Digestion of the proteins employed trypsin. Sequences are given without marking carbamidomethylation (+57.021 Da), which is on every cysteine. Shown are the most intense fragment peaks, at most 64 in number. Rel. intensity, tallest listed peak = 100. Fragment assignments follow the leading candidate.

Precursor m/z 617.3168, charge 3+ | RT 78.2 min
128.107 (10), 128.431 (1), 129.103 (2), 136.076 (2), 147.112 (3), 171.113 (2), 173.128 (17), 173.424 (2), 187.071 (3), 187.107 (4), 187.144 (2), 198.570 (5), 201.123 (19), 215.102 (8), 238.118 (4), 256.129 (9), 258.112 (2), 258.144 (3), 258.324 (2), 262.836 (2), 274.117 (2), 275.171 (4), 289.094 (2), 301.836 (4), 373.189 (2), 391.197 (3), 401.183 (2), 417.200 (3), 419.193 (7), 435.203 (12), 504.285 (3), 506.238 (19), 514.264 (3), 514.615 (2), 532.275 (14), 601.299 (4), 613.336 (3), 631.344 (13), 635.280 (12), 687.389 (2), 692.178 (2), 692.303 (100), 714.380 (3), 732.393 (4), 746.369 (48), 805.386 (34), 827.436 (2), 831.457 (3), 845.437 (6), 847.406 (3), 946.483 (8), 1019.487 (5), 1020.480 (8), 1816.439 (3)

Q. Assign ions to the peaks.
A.
- 129.10: y1-H2O
- 136.08: imm. Y
- 147.11: y1
- 171.11: int. LG
- 173.13: a2
- 187.07: int. GE
- 187.11: int. VD-CO
- 201.12: b2
- 215.10: int. VD
- 238.12: int. TPG-H2O
- 256.13: int. TPG
- 258.14: y2-NH3
- 275.17: y2
- 289.09: int. CQ
- 419.19: int. PGTY
- 435.20: y3
- 506.24: y4
- 532.28: int. PGTYL
- 601.30: b6-H2O
- 631.34: int. PGTYLV
- 635.28: y5
- 692.30: y6
- 714.38: b7-H2O
- 732.39: b7
- 805.39: y7
- 831.46: b8
- 946.48: b9
- 1019.49: y9

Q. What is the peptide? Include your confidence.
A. VTPGTYLVDVLGEACQK - 0.99